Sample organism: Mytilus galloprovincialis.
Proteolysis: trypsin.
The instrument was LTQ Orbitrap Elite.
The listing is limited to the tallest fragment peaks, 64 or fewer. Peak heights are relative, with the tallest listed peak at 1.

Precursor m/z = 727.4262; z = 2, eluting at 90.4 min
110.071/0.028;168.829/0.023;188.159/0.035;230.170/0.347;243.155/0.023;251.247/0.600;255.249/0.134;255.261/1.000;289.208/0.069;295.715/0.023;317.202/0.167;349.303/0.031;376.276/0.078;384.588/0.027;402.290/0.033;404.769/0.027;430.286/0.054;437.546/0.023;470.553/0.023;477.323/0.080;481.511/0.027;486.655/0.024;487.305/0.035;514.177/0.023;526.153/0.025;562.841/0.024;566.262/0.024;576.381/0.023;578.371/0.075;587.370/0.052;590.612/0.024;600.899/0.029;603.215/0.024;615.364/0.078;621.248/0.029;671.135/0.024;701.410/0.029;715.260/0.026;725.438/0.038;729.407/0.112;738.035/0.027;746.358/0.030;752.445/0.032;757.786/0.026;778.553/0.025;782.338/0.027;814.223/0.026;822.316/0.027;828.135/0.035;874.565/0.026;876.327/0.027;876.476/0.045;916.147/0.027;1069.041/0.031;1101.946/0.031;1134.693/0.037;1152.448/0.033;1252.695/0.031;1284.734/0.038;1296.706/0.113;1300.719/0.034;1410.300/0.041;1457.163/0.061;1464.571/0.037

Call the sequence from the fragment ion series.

The precursor sits at m/z 727.4262 with charge 2+, so the neutral mass is 1452.838 Da.

y ions read from the C-terminal end; the starting point is water plus a proton (19.018):
y1 376.276: +357.258 = K(+229.16)
y2 477.323: +101.047 = T
y3 578.371: +101.048 = T
y4 725.438: +147.067 = F
From the last y ion up to MH+: 728.41 = an unassigned stretch

With a proton (1.007) as the starting point, the b ladder from the N-terminus reads:
b1 317.202: +316.195 = S with the terminal +229.16
b2 430.286: +113.084 = L/I
b3 487.305: +57.019 = G
b4 615.364: +128.059 = Q
b5 729.407: +114.043 = N
b6 876.476: +147.069 = F
The gap from the last b ion to the whole peptide (MH+, less water) is 559.36, which corresponds to an unassigned stretch

The spectrum is assigned to (tmt)-SIGQNFTTK(tmt), calculated mass 1452.834 Da. The ladders do not distinguish L from I.

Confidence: 0.99
Ions assigned:
230.170: whole tag
289.208: a1
317.202: b1
376.276: y1
402.290: a2
430.286: b2
477.323: y2
487.305: b3
578.371: y3
587.370: a4
615.364: b4
701.410: a5
725.438: y4
729.407: b5
876.476: b6